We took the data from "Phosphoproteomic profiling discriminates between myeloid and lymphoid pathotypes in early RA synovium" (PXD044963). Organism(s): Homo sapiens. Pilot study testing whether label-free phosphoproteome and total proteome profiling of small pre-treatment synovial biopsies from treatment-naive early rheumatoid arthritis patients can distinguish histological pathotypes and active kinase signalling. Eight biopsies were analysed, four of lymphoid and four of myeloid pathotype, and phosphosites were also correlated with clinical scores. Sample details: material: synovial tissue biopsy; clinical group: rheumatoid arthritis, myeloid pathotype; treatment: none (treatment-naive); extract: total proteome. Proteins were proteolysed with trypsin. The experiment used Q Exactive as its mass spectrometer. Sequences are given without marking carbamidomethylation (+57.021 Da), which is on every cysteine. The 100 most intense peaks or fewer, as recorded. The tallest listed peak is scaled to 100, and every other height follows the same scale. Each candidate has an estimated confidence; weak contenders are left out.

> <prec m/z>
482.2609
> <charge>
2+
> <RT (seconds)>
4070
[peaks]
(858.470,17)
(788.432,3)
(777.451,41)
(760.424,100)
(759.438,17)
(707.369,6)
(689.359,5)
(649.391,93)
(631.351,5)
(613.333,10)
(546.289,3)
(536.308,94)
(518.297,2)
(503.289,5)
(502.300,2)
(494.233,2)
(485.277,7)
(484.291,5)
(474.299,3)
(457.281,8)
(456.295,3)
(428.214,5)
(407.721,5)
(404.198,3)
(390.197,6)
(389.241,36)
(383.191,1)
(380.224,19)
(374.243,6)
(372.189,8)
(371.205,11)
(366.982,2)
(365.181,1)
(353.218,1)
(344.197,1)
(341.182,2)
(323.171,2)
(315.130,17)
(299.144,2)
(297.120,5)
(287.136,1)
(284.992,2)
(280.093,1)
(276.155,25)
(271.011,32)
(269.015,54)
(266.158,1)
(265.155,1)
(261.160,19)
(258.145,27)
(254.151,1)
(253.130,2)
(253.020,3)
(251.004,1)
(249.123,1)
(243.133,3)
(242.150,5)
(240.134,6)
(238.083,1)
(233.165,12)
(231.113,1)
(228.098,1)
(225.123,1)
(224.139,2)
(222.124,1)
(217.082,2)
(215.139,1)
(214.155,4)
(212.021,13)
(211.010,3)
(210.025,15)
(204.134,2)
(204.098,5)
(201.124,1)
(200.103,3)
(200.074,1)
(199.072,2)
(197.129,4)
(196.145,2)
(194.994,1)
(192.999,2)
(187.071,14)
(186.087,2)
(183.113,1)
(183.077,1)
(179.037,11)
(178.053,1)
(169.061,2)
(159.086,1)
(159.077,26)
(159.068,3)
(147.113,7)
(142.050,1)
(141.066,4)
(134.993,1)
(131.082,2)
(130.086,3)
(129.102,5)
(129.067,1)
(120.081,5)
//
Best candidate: DAQIFIQ[+0.9840]K (prob. 50%); alternatively DAQLFIQ[+0.9840]K (prob. 50%)
Mass alone cannot separate the I and L versions.
Observed mass: 962.507 Da
Assigned peaks, taking the likeliest candidate: y6-NH3 (760.424), y4 (536.308), y5 (649.391), y6 (777.451), y3 (389.241), y2-H2O (258.145), a2 (159.077), y2 (276.155), int. IF (261.160), b3 (315.130), b2 (187.071), int. IF-CO (233.165), y1 (147.113), int. IFI (374.243), int. IFIQ[+0.9840] (503.289), int. QI (242.150), immonium F (120.081), b4 (428.214), y1-H2O (129.102), b3-H2O (297.120), int. QI-CO (214.155), int. IQ[+0.9840] (243.133), y1-NH3 (130.086), int. AQ (200.103), int. QIFI (502.300), y4-H2O (518.297), b2-H2O (169.061), int. IQ[+0.9840]-CO (215.139), a3 (287.136)